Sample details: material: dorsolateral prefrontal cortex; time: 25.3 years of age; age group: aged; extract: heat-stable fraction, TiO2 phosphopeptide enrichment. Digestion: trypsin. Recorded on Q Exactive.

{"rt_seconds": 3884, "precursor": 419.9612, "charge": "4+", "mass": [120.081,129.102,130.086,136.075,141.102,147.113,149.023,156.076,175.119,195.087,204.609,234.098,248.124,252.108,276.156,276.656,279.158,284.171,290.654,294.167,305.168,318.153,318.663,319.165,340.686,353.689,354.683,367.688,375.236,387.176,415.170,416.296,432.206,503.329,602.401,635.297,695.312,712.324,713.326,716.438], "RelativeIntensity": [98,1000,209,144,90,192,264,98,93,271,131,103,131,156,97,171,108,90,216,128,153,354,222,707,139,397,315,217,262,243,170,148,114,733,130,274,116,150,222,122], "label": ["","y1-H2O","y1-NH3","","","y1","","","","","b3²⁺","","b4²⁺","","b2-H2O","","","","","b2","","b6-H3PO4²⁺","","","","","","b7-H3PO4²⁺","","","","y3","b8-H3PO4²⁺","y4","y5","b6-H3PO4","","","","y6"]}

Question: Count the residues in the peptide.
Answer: It contains 14 residues.

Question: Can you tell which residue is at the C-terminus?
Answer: Lysine, K.

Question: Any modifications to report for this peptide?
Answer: Yes. Modification(s): phosphorylation on S6.

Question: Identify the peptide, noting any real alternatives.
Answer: RHNSAS(+79.97)VENVSLRK - 90%; RHNS(+79.97)ASVENVSLRK - 5%
The site of the modification is ambiguous.

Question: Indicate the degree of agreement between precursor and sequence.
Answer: Compared with the calculated m/z (419.9612), the error amounts to +0.1 ppm.